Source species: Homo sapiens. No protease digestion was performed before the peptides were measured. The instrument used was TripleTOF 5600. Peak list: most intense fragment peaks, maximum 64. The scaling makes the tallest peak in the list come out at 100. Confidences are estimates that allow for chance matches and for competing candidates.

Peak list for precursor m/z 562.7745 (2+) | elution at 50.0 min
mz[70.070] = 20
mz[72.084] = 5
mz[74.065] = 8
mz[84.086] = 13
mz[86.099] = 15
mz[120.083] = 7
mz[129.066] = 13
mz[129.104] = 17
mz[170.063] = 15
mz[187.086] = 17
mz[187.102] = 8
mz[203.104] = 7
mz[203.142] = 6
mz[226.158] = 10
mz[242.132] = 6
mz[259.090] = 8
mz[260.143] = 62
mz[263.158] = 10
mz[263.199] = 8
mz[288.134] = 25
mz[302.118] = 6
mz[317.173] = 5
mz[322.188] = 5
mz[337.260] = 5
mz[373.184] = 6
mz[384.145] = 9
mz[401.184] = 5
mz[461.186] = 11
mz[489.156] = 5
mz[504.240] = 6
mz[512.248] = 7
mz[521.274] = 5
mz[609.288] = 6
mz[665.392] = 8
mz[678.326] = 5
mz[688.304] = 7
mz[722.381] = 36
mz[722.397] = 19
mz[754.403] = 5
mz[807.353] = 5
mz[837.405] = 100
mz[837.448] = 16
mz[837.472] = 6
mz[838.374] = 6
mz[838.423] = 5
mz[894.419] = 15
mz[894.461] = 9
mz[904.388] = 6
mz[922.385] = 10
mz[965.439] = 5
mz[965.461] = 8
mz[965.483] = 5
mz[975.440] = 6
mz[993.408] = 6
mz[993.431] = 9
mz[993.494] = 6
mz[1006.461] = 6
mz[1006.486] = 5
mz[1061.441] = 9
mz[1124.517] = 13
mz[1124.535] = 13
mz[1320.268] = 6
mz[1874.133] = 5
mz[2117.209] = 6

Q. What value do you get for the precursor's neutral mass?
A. 1123.534 Da, found by subtracting 1.00728 from the m/z and multiplying the difference by 2.

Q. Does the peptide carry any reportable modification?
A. None.

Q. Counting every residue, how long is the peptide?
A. 9 amino acid residues.

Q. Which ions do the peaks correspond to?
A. imm F = 120.083, y2 = 203.142, a2 = 260.143, b2 = 288.134, y8²⁺ = 512.248, b5 = 688.304, y6 = 722.381, y7 = 837.405, b7-H2O = 904.388, b8-H2O = 975.440, b8 = 993.431, y8-NH3 = 1006.461, precursor = 1124.535

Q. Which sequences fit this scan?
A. TWDERFSAL (near certain, 99%)

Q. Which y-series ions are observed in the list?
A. y2, y6, y7 and y8.

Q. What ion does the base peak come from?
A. The ion observed at m/z 837.405 is y7. It represents the last 7 residues (DERFSAL), charge 1+.

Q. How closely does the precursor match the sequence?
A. theoretical_mz=562.7722; error=+4.1 ppm.